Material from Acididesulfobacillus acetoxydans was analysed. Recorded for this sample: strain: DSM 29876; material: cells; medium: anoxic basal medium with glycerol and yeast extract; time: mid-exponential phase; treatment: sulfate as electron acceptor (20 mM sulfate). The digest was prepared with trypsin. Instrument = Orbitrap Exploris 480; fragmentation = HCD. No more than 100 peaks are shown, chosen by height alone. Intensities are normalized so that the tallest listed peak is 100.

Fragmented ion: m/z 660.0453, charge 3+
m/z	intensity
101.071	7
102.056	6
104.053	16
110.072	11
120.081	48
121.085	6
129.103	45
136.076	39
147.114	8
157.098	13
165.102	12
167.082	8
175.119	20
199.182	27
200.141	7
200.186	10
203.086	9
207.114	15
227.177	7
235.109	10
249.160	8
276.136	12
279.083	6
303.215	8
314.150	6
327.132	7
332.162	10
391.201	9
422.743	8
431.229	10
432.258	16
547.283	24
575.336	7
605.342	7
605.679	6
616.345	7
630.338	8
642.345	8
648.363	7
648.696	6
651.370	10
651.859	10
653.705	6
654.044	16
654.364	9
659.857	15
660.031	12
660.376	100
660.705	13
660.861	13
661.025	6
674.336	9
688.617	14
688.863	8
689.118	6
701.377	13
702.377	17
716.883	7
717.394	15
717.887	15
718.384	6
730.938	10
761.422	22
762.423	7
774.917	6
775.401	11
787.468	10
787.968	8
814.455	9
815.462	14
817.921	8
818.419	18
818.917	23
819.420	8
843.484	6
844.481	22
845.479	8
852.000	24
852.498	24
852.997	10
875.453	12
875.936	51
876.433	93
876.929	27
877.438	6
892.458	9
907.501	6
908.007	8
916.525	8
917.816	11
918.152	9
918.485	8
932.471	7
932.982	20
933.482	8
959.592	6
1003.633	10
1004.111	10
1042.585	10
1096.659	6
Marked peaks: 147.114 y_1, 959.592 y_9, 730.938 y_13^2+, 787.468 y_14^2+, 852.000 y_15^2+, 276.136 b_2, 129.103 y_1-H2O, 843.484 y_15-NH3^2+, 907.501 b_16-H2O^2+, 908.007 b_16-NH3^2+, 654.044 parent-H2O^3+, 654.364 parent-NH3^3+, 101.071 imm. Q, 102.056 imm. E, 104.053 imm. M, 120.081 imm. F, 121.085 imm. F M+1, 787.968 y_14^2+ M+1, 852.498 y_15^2+ M+1, 852.997 y_15^2+ M+2
Sequences that fit:
- FQELMEKISGKIKEGIK (confidence 90%)
PTMs: none; Formula: C89H152N22O26S; Monoisotopic mass: 1977.0969 Da; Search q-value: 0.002; Species: Acididesulfobacillus acetoxydans; Stretches of unproven order: F1-Q2, M5-I8, S9-I16
Further peaks fit a co-eluting peptide: IYNLIALNGGNR (2+, m/z 659.38): 175.119 y_1, 391.201 b_3, 630.338 y_6, 701.377 y_7, 814.455 y_8